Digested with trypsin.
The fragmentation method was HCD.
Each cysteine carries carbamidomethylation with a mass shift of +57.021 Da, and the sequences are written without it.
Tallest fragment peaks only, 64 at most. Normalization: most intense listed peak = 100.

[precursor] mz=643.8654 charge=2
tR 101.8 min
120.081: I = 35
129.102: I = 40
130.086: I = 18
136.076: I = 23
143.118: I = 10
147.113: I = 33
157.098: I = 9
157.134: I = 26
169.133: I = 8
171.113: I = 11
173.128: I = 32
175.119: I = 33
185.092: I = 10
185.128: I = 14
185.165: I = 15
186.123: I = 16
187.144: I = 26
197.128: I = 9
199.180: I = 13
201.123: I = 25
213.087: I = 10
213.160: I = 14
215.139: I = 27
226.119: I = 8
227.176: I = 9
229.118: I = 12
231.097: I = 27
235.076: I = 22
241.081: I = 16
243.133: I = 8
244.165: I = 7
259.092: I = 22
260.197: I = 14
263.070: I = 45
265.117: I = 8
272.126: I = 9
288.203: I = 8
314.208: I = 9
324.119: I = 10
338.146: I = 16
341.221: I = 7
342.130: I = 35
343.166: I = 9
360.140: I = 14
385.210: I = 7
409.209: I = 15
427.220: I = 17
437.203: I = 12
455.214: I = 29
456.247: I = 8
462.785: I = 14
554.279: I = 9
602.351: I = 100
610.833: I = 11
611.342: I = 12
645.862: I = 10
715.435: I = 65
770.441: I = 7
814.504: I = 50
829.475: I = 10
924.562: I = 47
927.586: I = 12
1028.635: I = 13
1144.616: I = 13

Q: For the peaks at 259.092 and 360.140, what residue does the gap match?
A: They sit 101.048 apart, and that matches threonine (T) (residue mass 101.048).

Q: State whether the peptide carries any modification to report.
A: No, there is none to report.

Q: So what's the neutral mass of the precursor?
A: Subtract 1.00728 from the m/z and multiply the result by 2: 1285.716 Da.

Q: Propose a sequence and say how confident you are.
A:
1) EETLVIPSTGIK [0.99]

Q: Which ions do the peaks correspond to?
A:
- y1, 147.113
- y2, 260.197
- y6, 602.351
- y7, 715.435
- y8, 814.504
- y9, 927.586
- y10, 1028.635
- b2, 259.092
- b3, 360.140
- y1-H2O, 129.102
- y1-NH3, 130.086
- b2-H2O, 241.081
- b3-H2O, 342.130
- b4-H2O, 455.214
- b5-H2O, 554.279
- a2, 231.097
- int TLV, 314.208
- int PSTGI, 456.247

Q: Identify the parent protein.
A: Protein LTV1 homolog (LTV1, Q96GA3), residues 97 to 108.

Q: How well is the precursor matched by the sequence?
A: Calc. m/z 643.8637, error +2.6 ppm.

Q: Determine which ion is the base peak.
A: It is y6 at m/z 602.351: the last 6 residues (PSTGIK), charge 1+.